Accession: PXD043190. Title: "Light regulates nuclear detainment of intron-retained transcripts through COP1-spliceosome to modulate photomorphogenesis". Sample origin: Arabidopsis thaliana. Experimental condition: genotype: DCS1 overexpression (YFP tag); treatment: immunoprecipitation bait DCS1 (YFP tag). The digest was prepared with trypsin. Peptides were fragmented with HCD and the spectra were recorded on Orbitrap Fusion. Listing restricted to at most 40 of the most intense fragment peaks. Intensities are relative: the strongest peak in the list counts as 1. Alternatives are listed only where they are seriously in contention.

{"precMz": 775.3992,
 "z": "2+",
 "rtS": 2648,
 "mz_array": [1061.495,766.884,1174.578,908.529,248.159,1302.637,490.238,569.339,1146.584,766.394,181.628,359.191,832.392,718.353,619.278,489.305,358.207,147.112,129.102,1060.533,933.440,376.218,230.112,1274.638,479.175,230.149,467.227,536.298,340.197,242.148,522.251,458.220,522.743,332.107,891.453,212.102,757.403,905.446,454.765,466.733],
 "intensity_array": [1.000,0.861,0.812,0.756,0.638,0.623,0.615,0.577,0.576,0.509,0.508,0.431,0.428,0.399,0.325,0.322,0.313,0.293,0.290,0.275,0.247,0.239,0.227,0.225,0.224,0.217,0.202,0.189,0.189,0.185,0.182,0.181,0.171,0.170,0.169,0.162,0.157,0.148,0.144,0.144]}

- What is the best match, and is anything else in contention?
  RAFDEVNTQLQTK
Chance of being right: 99%

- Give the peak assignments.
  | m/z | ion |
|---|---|
| 129.102 | y1-H2O |
| 147.112 | y1 |
| 212.102 | int. TQ-H2O |
| 230.112 | int. TQ |
| 230.149 | y2-H2O |
| 242.148 | int. QL |
| 248.159 | y2 |
| 358.207 | y3-H2O |
| 359.191 | y3-NH3 |
| 376.218 | y3 |
| 458.220 | b8-H2O 2+ |
| 467.227 | b8 2+ |
| 489.305 | y4 |
| 490.238 | b4 |
| 522.251 | b9-H2O 2+ |
| 522.743 | b9-NH3 2+ |
| 619.278 | b5 |
| 718.353 | b6 |
| 766.394 | prec-H2O 2+ |
| 766.884 | prec-NH3 2+ |
| 832.392 | b7 |
| 905.446 | a8 |
| 933.440 | b8 |
| 1061.495 | b9 |
| 1146.584 | a10 |
| 1174.578 | b10 |
| 1274.638 | a11 |
| 1302.637 | b11 |

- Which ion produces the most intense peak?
  The m/z 1061.495 peak is b9, meaning the first 9 residues (RAFDEVNTQ), charge 1+.

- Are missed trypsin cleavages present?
  The number of missed sites is 1: after R1.

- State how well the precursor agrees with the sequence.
  The expected m/z is 775.4021, making the error -3.7 ppm.

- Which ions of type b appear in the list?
  b4, b5, b6, b7, b8, b9, b10 and b11.